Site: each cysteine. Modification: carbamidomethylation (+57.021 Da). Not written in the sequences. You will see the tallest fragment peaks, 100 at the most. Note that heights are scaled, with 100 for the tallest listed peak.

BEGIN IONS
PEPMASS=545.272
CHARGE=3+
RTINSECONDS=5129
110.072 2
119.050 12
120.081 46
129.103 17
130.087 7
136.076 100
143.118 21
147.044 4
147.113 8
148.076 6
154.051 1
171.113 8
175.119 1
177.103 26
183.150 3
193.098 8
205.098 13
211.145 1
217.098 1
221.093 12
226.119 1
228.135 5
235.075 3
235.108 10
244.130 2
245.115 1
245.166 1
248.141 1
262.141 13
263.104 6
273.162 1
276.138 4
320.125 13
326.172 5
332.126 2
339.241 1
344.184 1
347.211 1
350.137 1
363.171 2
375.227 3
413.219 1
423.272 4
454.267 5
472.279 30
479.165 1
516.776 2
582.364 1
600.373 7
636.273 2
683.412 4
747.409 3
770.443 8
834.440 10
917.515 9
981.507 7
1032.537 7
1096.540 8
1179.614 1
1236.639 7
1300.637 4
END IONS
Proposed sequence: YGIGFDFSM(ox)KPLDK
Estimated probability: 99%
Mods: oxidation on M9
Calculated monoisotopic mass: 1632.7858 Da
Bonds covered: 11 of 13
Source protein: Major surface protein (HMPREF9195_00983, A0AA87NTL4)
Residues: 265-278
Measured neutral mass: 1632.794 Da
Cleavage: one end was not made by the enzyme
Order not shown by the fragments: Y1-G2, G4-F5
Peaks accounted for: 147.113 (y1), 262.141 (y2), 375.227 (y3), 472.279 (y4), 600.373 (y5), 747.409 (y6), 834.440 (y7), 981.507 (y8), 1096.540 (y9), 1300.637 (y11), 221.093 (b2), 129.103 (y1-H2O), 130.087 (y1-NH3), 244.130 (y2-H2O), 245.115 (y2-NH3), 454.267 (y4-H2O), 582.364 (y5-H2O), 683.412 (y6-CH4SO), 770.443 (y7-CH4SO), 917.515 (y8-CH4SO), 1032.537 (y9-CH4SO), 1179.614 (y10-CH4SO), 193.098 (a2), 143.118 (int(GI-CO)), 171.113 (int(GI)), 177.103 (int(GF-CO)), 183.150 (int(PL-CO)), 205.098 (int(GF)), 211.145 (int(PL)), 217.098 (int(FS-H2O)), 228.135 (int(GIG)), 235.075 (int(SM(ox))), 235.108 (int(FS)), 248.141 (int(M(ox)K-CO)), 263.104 (int(FD)), 276.138 (int(M(ox)K)), 320.125 (int(GFD)), 326.172 (int(PLD)), 332.126 (int(DFS-H2O)), 339.241 (int(KPL)), 350.137 (int(DFS)), 363.171 (int(SM(ox)K)), 120.081 (imm. F), 136.076 (imm. Y)

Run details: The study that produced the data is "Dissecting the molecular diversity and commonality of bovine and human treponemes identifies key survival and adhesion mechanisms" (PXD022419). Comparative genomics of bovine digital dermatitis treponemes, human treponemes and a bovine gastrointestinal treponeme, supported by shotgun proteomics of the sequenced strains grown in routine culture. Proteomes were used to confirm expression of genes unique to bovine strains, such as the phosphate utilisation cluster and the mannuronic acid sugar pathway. The sample: organism: Treponema sp. T19; material: cell pellet. The peptides come from proteins digested with trypsin. Measured on Q Exactive.